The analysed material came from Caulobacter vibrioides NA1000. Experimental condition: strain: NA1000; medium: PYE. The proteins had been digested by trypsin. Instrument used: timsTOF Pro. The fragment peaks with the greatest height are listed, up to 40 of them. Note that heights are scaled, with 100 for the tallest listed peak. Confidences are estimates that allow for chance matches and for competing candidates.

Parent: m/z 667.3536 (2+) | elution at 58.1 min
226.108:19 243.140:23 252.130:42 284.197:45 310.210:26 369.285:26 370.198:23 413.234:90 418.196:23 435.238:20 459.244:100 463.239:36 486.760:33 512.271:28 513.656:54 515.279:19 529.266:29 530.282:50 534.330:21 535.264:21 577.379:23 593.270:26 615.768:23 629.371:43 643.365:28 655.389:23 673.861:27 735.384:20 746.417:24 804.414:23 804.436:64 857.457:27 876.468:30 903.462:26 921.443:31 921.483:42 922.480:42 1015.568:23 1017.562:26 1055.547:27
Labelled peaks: {"y4": 459.244, "y5": 530.282, "y8": 921.483, "b3": 284.197, "b4": 413.234, "b7": 804.436, "y5-H2O": 512.271, "y8-H2O": 903.462, "b8-H2O": 857.457, "b10-H2O": 1055.547, "y8 iso1": 922.480}
Peptide call: AVLEPFFAPTLE
Certainty: very likely
Monoisotopic mass: 1332.6966 Da; Share of listed intensity explained: 41%; From protein: Limonene-1,2-epoxide hydrolase (CCNA_03056, A0A0H3CC86); Location: 54-65; Protein's organism: Caulobacter vibrioides; Termini: one end was not made by the enzyme